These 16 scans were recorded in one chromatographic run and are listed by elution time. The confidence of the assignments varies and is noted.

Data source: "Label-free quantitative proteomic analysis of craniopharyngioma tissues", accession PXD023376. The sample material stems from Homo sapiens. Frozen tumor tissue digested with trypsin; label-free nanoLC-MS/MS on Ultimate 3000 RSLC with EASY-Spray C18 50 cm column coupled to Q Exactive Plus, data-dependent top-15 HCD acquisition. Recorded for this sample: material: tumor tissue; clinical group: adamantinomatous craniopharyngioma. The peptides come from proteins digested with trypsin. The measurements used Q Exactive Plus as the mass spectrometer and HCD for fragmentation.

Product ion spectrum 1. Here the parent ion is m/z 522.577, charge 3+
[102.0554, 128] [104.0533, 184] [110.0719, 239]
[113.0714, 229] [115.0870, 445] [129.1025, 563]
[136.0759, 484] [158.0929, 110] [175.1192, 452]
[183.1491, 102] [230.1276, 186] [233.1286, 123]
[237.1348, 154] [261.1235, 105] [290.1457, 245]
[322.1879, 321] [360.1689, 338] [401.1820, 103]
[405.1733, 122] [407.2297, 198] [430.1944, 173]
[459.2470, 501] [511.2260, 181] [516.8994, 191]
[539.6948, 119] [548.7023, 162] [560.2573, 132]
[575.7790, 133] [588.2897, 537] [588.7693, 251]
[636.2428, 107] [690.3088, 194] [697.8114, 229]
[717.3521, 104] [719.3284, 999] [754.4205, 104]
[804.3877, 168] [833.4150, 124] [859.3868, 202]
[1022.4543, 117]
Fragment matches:
| m/z | ion |
|---|---|
| 175.1192 | y1 +R |
| 322.1879 | y2 +F |
| 459.2470 | y3 +H |
| 230.1276 | y3++ |
| 588.2897 | y4 +E |
| 719.3284 | y5 +M |
| 360.1689 | y5++ |
| 430.1944 | b4 |
| 690.3088 | b6 +PY |
| 158.0929 | y1-NH3 |
| 233.1286 | internal PY-CO |
| 261.1235 | internal PY |
| 102.0554 | E immonium |
| 104.0533 | M immonium |
| 110.0719 | H immonium |
| 136.0759 | Y immonium |
Putative peptide: KDEGPYRMEHFR selected as M+1
P(correct): 0.90
Explained intensity: 53%
From protein: Pro-opiomelanocortin (POMC, P01189)
Species: Homo sapiens

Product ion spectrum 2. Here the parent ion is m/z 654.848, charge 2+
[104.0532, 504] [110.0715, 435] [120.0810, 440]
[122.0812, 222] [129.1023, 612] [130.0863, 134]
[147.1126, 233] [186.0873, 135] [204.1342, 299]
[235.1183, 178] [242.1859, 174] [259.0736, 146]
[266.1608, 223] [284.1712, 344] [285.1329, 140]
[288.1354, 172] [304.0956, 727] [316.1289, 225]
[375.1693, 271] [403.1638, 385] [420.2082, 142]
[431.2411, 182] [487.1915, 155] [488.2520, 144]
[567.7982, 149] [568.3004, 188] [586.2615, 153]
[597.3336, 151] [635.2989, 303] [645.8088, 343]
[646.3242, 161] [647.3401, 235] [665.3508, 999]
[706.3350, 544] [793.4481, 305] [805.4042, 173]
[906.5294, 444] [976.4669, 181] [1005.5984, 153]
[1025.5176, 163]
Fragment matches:
| m/z | ion |
|---|---|
| 147.1126 | y1 +K |
| 284.1712 | y2 +H |
| 431.2411 | y3 +F |
| 568.3004 | y4 +H |
| 665.3508 | y5 +P |
| 793.4481 | y6 +K |
| 906.5294 | y7 +L |
| 1005.5984 | y8 +V |
| 597.3336 | y10++ +GM |
| 304.0956 | b3 +N(deam)GM |
| 403.1638 | b4 +V |
| 1025.5176 | b9 |
| 129.1023 | y1-H2O |
| 130.0863 | y1-NH3 |
| 266.1608 | y2-H2O |
| 375.1693 | a4 |
| 235.1183 | internal PH |
| 242.1859 | internal LK |
| 285.1329 | internal HF |
| 288.1354 | internal GMV |
| 104.0532 | M immonium |
| 110.0715 | H immonium |
| 120.0810 | F immonium |
Putative peptide: N(deam)GMVLKPHFHK
P(correct): 0.99
Explained intensity: 67%
From protein: Large ribosomal subunit protein eL13 (RPL13, P26373)
Species: Homo sapiens

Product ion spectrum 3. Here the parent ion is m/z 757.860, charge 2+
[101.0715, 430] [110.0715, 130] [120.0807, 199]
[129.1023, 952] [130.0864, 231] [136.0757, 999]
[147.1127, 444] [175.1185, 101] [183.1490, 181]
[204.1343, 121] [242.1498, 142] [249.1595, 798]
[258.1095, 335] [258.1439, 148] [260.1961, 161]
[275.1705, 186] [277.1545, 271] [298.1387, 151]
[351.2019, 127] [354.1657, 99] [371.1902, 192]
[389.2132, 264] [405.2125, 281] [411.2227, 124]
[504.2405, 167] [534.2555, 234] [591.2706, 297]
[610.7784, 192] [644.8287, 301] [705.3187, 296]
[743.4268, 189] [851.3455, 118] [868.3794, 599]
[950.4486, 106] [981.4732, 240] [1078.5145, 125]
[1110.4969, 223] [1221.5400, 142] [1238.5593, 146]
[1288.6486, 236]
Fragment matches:
| m/z | ion |
|---|---|
| 147.1127 | y1 +K |
| 275.1705 | y2 +Q |
| 389.2132 | y3 +N |
| 504.2405 | y4 +N(deam) |
| 591.2706 | y5 +S |
| 705.3187 | y6 +N |
| 868.3794 | y7 +Y |
| 1110.4969 | y9 +EI |
| 1238.5593 | y10 +Q |
| 277.1545 | b2 +YL |
| 405.2125 | b3 +Q |
| 534.2555 | b4 +E |
| 129.1023 | y1-H2O |
| 130.0864 | y1-NH3 |
| 258.1439 | y2-NH3 |
| 851.3455 | y7-NH3 |
| 1221.5400 | y10-NH3 |
| 610.7784 | y10-H2O++ |
| 249.1595 | a2 |
| 242.1498 | internal LQ |
| 258.1095 | internal QE |
| 371.1902 | internal LQE |
| 101.0715 | Q immonium |
| 136.0757 | Y immonium |
Putative peptide: YLQEIYNSN(deam)NQK
P(correct): 0.85
Alternative assignments: YLQEIYNSNN(deam)QK (0.10)
The doubt is over which residue is modified.
Explained intensity: 76%
From protein: Fibrinogen gamma chain (FGG, P02679)
Species: Homo sapiens

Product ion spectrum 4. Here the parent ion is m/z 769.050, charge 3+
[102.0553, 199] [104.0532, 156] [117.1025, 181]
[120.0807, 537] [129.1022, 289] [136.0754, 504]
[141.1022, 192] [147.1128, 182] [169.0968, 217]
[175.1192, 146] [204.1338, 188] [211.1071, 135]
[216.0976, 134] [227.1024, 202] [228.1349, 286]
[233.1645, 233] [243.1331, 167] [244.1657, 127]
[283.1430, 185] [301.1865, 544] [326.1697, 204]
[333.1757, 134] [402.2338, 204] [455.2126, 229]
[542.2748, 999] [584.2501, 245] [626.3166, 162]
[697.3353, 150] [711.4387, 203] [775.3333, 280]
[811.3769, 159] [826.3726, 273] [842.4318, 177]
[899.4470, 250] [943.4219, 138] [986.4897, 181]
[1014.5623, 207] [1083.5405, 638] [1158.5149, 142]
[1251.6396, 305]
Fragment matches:
| m/z | ion |
|---|---|
| 147.1128 | y1 +K |
| 333.1757 | y3 +AD |
| 842.4318 | y8 |
| 899.4470 | y9 +G |
| 986.4897 | y10 +S |
| 1083.5405 | y11 +P |
| 542.2748 | y11++ |
| 1251.6396 | y13 +PA |
| 626.3166 | y13++ |
| 228.1349 | b2 +VQ |
| 811.3769 | b7 |
| 129.1022 | y1-H2O |
| 211.1071 | b2-NH3 |
| 326.1697 | internal PEV |
| 455.2126 | internal PEVE |
| 697.3353 | internal PEVEEL |
| 102.0553 | E immonium |
Putative peptide: VQPEVEELEPAPSGPGQQVADK selected as M+1
P(correct): 0.90
Explained intensity: 46%
From protein: Synaptotagmin-5 (SYT5, O00445)
Species: Homo sapiens

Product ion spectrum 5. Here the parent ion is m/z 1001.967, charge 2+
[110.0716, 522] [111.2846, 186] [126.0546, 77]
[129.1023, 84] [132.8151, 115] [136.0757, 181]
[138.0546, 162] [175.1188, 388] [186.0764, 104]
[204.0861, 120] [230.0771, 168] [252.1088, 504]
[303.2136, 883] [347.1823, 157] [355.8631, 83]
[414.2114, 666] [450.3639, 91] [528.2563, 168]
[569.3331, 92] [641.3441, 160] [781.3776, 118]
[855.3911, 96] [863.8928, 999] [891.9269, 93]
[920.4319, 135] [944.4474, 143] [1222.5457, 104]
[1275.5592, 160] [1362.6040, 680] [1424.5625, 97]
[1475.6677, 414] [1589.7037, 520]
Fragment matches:
| m/z | ion |
|---|---|
| 175.1188 | y1 +R |
| 303.2136 | y2 +K |
| 781.3776 | y6 |
| 1275.5592 | y10 |
| 1362.6040 | y11 +S |
| 1475.6677 | y12 +L |
| 1589.7037 | y13 +N |
| 863.8928 | y14++ +H |
| 920.4319 | y15++ +I |
| 414.2114 | b3 +YIH |
| 528.2563 | b4 +N |
| 641.3441 | b5 +L |
| 944.4474 | b8 +SSE |
| 1222.5457 | b10 +MF |
| 855.3911 | y14-NH3++ |
| 252.1088 | internal HN |
| 110.0716 | H immonium |
| 136.0757 | Y immonium |
Putative peptide: YIHNLSSEMFSEFDKR
P(correct): 0.99
Explained intensity: 81%
From protein: Prolactin (PRL, P01236)
Species: Homo sapiens
Termini: one end was not made by the enzyme

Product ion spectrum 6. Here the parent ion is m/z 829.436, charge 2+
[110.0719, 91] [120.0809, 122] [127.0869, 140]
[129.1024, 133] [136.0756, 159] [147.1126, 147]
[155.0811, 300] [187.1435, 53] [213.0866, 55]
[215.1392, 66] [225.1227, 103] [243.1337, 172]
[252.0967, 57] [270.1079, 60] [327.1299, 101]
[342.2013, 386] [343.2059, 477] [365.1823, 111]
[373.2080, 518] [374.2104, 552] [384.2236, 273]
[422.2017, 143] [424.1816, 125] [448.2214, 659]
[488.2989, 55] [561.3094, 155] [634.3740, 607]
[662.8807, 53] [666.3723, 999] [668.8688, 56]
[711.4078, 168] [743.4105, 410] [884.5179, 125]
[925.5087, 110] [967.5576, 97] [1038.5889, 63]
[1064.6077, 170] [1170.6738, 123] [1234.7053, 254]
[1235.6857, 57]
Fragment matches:
| m/z | ion |
|---|---|
| 147.1126 | y1 +K |
| 448.2214 | y4 +P(ox)GM |
| 561.3094 | y5 +L |
| 967.5576 | y9 |
| 1064.6077 | y10 +P |
| 666.3723 | y13++ +PP(ox)G |
| 743.4105 | y15++ +PG |
| 270.1079 | b3 +GDP |
| 327.1299 | b4 +G |
| 424.1816 | b5 +P |
| 129.1024 | y1-H2O |
| 252.0967 | b3-H2O |
| 365.1823 | internal PGPP(ox) |
| 422.2017 | internal PGPP(ox)G |
Putative peptide: GDPGPP(ox)GPPPVILP(ox)GMK
P(correct): 0.70
Alternative assignments: GDPGPP(ox)GPPPVILPGM(ox)K (0.05); other (0.25)
The doubt is over which residue is modified.

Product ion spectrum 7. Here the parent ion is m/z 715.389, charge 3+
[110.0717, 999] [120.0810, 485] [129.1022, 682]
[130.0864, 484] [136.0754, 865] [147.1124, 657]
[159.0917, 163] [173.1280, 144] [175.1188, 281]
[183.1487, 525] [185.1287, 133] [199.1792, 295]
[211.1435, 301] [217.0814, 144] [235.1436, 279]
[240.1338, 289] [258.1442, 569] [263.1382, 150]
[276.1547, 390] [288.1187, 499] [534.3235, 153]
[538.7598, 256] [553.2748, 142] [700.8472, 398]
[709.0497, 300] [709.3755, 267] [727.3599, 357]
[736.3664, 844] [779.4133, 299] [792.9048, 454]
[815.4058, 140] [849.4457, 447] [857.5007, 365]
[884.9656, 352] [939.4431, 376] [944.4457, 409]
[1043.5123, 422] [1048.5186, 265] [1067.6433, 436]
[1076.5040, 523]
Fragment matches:
| m/z | ion |
|---|---|
| 147.1124 | y1 +K |
| 276.1547 | y2 +E |
| 857.5007 | y8 |
| 1067.6433 | y10 +PI |
| 534.3235 | y10++ |
| 779.4133 | b6 |
| 939.4431 | b7 +C(cam) |
| 1076.5040 | b8 +H |
| 538.7598 | b8++ |
| 700.8472 | b11++ +PIN |
| 736.3664 | b12++ +A |
| 792.9048 | b13++ +I |
| 849.4457 | b14++ +L |
| 884.9656 | b15++ +A |
| 129.1022 | y1-H2O |
| 130.0864 | y1-NH3 |
| 258.1442 | y2-H2O |
| 240.1338 | b4-NH3++ |
| 727.3599 | b12-H2O++ |
| 709.0497 | prec-H2O+++ |
| 709.3755 | prec-NH3+++ |
| 183.1487 | internal PL-CO |
| 185.1287 | internal AI |
| 211.1435 | internal PL |
| 110.0717 | H immonium |
| 159.0917 | W immonium |
Putative peptide: EPLRPWC(cam)HPINAILAVEK selected as M+1
P(correct): 0.99
Explained intensity: 71%
From protein: Lutropin subunit beta (LHB, P01229)
Species: Homo sapiens

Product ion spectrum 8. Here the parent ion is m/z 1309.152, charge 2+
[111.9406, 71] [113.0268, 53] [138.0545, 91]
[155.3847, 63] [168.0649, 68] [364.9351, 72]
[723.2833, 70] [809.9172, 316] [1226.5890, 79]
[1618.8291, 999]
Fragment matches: none
Putative peptide: no reliable match

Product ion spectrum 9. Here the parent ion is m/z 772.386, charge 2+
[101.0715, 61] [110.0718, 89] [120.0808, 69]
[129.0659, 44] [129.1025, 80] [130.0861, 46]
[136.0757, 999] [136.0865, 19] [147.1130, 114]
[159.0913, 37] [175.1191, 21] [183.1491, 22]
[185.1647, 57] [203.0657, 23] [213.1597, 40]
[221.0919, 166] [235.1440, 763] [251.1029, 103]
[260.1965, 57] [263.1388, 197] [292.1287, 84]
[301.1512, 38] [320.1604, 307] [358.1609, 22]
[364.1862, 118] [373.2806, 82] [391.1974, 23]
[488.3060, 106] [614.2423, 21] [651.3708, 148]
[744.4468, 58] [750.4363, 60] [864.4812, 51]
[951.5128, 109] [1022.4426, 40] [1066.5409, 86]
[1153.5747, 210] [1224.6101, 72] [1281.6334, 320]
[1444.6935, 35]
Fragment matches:
| m/z | ion |
|---|---|
| 147.1130 | y1 +K |
| 260.1965 | y2 +L |
| 373.2806 | y3 +L |
| 488.3060 | y4 +D |
| 651.3708 | y5 +Y |
| 750.4363 | y6 +V |
| 864.4812 | y7 +N |
| 951.5128 | y8 +S |
| 1066.5409 | y9 +D |
| 1153.5747 | y10 +S |
| 1224.6101 | y11 +A |
| 1281.6334 | y12 +G |
| 1444.6935 | y13 +Y |
| 263.1388 | b2 +VY |
| 320.1604 | b3 +G |
| 391.1974 | b4 +A |
| 129.1025 | y1-H2O |
| 130.0861 | y1-NH3 |
| 235.1440 | a2 |
| 101.0715 | internal GA-CO |
| 129.0659 | internal GA |
| 203.0657 | internal SD |
| 221.0919 | internal YG |
| 292.1287 | internal YGA |
| 301.1512 | internal SNV |
| 136.0757 | Y immonium |
Putative peptide: VYGASDSNVYDLLK
P(correct): 0.99
Explained intensity: 86%
From protein: Somatotropin (GH1, P01241)
Species: Homo sapiens
Termini: one end was not made by the enzyme

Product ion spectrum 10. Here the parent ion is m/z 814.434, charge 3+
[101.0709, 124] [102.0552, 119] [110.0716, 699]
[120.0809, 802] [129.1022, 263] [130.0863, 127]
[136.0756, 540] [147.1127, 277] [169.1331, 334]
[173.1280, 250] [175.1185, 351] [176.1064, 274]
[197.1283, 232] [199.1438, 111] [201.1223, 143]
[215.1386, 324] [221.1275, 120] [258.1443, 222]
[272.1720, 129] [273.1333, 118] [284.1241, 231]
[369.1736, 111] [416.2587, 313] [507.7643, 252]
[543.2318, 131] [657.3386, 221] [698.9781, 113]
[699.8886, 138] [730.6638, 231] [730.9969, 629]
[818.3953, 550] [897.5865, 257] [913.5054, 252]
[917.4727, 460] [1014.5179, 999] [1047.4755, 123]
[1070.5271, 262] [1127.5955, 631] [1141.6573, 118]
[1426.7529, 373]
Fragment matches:
| m/z | ion |
|---|---|
| 175.1185 | y1 +R |
| 416.2587 | y4 +GAL |
| 818.3953 | y8 |
| 917.4727 | y9 +V |
| 1014.5179 | y10 +P |
| 507.7643 | y10++ |
| 1127.5955 | y11 +L |
| 284.1241 | b3 +PGE |
| 657.3386 | b14++ |
| 1426.7529 | b15 +L |
| 169.1331 | internal PV-CO |
| 173.1280 | internal LS-CO |
| 197.1283 | internal PV |
| 201.1223 | internal LS |
| 258.1443 | internal VAS |
| 102.0552 | E immonium |
| 110.0716 | H immonium |
Putative peptide: PGELGLPHPLSTGGLPVASEDGALR selected as M+1
P(correct): 0.90
Explained intensity: 53%

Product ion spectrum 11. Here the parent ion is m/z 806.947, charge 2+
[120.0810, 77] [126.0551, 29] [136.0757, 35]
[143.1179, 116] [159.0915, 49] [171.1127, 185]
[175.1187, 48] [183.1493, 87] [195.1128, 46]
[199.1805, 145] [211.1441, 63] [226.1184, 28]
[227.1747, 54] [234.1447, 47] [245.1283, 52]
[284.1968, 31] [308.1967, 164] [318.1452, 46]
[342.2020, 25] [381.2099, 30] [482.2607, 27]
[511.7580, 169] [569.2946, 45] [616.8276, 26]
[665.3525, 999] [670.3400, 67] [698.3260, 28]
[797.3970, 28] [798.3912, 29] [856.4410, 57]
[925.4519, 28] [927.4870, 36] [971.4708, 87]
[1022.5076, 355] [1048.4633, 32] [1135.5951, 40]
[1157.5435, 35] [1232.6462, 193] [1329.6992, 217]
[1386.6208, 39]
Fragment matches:
| m/z | ion |
|---|---|
| 175.1187 | y1 +R |
| 698.3260 | y5 |
| 797.3970 | y6 +V |
| 925.4519 | y7 +Q |
| 1022.5076 | y8 +P |
| 511.7580 | y8++ |
| 1135.5951 | y9 +L |
| 1232.6462 | y10 +P |
| 616.8276 | y10++ |
| 1329.6992 | y11 +P |
| 665.3525 | y11++ |
| 171.1127 | b2 +AV |
| 284.1968 | b3 +L |
| 143.1179 | a2 |
| 183.1493 | internal LP-CO |
| 195.1128 | internal PP |
| 211.1441 | internal LP |
| 226.1184 | internal PQ |
| 308.1967 | internal LPP |
| 136.0757 | Y immonium |
Putative peptide: AVLPPLPQVVC(cam)TYR
P(correct): 0.99
Explained intensity: 74%
From protein: Lutropin subunit beta (LHB, P01229)
Species: Homo sapiens
Termini: one end was not made by the enzyme

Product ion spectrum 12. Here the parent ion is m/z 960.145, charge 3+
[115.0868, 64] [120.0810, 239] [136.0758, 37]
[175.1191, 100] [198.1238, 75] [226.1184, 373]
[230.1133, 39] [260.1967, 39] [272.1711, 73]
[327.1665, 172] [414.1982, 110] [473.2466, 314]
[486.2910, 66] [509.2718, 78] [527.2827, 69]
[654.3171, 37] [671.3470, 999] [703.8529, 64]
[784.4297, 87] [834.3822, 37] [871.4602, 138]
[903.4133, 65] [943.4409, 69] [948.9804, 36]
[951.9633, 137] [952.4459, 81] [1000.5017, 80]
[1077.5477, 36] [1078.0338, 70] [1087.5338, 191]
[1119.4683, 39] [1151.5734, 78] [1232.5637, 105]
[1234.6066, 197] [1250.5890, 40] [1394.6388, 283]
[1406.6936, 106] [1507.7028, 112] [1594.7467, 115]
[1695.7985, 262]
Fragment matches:
| m/z | ion |
|---|---|
| 260.1967 | y2 +LK |
| 1234.6066 | y9 |
| 1406.6936 | y11 +TA |
| 703.8529 | y11++ |
| 1087.5338 | y8-H2O |
| 120.0810 | F immonium |
Putative peptide: RPSVFERLGPSTGSTAETQC(cam)RNWLK selected as M+1
P(correct): 0.40
Alternative assignments: RPSVFERLGPSTGSTAETQC(cam)RN(deam)WLK (0.05); other (0.55)
The 1 Da shift has two readings: isotope or deamidation.

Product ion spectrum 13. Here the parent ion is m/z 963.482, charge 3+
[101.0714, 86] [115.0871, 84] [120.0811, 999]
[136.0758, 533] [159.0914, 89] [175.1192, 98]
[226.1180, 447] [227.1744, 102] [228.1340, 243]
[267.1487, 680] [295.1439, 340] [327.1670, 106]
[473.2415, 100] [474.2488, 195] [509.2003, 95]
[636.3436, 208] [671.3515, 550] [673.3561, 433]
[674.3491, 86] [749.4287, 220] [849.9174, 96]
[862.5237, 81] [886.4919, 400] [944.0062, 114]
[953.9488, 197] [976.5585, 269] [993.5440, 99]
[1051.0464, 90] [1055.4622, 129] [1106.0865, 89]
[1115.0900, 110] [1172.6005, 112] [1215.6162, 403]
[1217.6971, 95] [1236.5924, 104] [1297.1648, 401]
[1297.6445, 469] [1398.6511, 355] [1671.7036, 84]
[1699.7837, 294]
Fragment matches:
| m/z | ion |
|---|---|
| 175.1192 | y1 +R |
| 636.3436 | y5 |
| 749.4287 | y6 +L |
| 862.5237 | y7 +L |
| 976.5585 | y8 +N |
| 1217.6971 | y10 +QL |
| 886.4919 | y15++ |
| 944.0062 | y16++ +D |
| 993.5440 | y17++ +V |
| 1051.0464 | y18++ +N(deam) |
| 1115.0900 | y19++ +Q |
| 1172.6005 | y20++ +D |
| 1297.6445 | y22++ +YS |
| 295.1439 | b2 +FF |
| 1671.7036 | b14 |
| 1106.0865 | y19-H2O++ |
| 267.1487 | a2 |
| 227.1744 | internal LL |
| 228.1340 | internal VQ |
| 101.0714 | Q immonium |
| 120.0811 | F immonium |
| 136.0758 | Y immonium |
Putative peptide: FFYSDQN(deam)VDSRDPVQLNLLYVQAR
P(correct): 0.70
Alternative assignments: FFYSDQNVDSRDPVQLNLLYVQAR selected as M+1 (0.20)
The 1 Da shift has two readings: isotope or deamidation.

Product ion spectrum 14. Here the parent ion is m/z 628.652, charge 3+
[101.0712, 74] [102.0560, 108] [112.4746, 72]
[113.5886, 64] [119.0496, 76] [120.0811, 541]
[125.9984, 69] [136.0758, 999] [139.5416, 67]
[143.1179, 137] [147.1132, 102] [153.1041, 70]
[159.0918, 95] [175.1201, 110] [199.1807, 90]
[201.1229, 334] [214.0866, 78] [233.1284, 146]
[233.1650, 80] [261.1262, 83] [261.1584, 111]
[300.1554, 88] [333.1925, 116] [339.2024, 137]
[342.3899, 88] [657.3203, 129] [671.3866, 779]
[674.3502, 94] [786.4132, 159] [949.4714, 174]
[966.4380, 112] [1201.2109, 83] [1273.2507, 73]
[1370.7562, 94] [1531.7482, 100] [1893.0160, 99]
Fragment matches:
| m/z | ion |
|---|---|
| 147.1132 | y1 +K |
| 333.1925 | y2 +W |
| 671.3866 | y5 +PLQ |
| 786.4132 | y6 +D |
| 949.4714 | y7 +Y |
| 300.1554 | b3 +LGE |
| 674.3502 | b6 +LFN |
| 153.1041 | b2-H2O |
| 657.3203 | b6-NH3 |
| 143.1179 | a2 |
| 233.1650 | internal LF-CO |
| 261.1584 | internal LF |
| 339.2024 | internal PLQ |
| 101.0712 | Q immonium |
| 102.0560 | E immonium |
| 120.0811 | F immonium |
| 136.0758 | Y immonium |
| 159.0918 | W immonium |
Putative peptide: LGELFNPYYDPLQWK selected as M+1
P(correct): 0.99
Explained intensity: 68%
From protein: Secretogranin-1 (CHGB, P05060)
Species: Homo sapiens

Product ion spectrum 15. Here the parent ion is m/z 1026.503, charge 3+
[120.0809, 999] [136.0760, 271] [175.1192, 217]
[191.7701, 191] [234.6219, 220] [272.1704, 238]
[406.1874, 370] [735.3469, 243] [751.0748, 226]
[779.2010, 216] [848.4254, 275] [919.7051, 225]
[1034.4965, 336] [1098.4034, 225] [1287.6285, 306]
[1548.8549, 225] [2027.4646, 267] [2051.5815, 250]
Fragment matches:
| m/z | ion |
|---|---|
| 175.1192 | y1 +R |
| 406.1874 | y3 +AC(cam) |
| 735.3469 | y6 +SEL |
| 848.4254 | y7 +L |
| 1034.4965 | y8 +W |
| 1287.6285 | y11 +GPV |
| 120.0809 | F immonium |
Putative peptide: QLGC(cam)GGALAAPGGAFFGEGAGPVWLSELAC(cam)R selected as M+1
P(correct): 0.60
Alternative assignments: other (0.40)

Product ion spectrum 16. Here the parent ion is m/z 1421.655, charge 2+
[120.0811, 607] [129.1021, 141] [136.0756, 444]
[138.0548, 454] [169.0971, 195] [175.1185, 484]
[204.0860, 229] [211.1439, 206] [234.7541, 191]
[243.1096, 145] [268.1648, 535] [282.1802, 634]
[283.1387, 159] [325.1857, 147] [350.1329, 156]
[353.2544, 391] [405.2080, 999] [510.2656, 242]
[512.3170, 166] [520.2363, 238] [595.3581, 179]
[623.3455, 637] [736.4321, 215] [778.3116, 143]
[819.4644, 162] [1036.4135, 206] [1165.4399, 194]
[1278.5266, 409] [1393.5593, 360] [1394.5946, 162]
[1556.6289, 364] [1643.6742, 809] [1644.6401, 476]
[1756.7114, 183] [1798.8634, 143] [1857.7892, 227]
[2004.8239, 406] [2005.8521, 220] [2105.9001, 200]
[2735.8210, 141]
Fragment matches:
| m/z | ion |
|---|---|
| 175.1185 | y1 +R |
| 405.2080 | y3 +TE |
| 520.2363 | y4 +D |
| 778.3116 | y6 +EE |
| 1036.4135 | y8 +EE |
| 1165.4399 | y9 +E |
| 1278.5266 | y10 +L |
| 1393.5593 | y11 +D |
| 1556.6289 | y12 +Y |
| 1643.6742 | y13 +S |
| 1756.7114 | y14 +I |
| 1857.7892 | y15 +T |
| 2004.8239 | y16 +F |
| 2105.9001 | y17 +T |
| 211.1439 | b2 +LP |
| 282.1802 | b3 +A |
| 623.3455 | b7 |
| 736.4321 | b8 +L |
| 819.4644 | b9-H2O |
| 595.3581 | a7 |
| 169.0971 | internal PA |
| 243.1096 | internal GGQ |
| 268.1648 | internal PAV |
| 325.1857 | internal PAVG |
| 510.2656 | internal PAVGGQ |
| 120.0811 | F immonium |
| 136.0756 | Y immonium |
Putative peptide: LPAVGGQLTFTISYDLEEEEEDTER selected as M+1
P(correct): 0.90
Explained intensity: 76%
From protein: Laminin subunit alpha-2 (LAMA2, P24043)
Species: Homo sapiens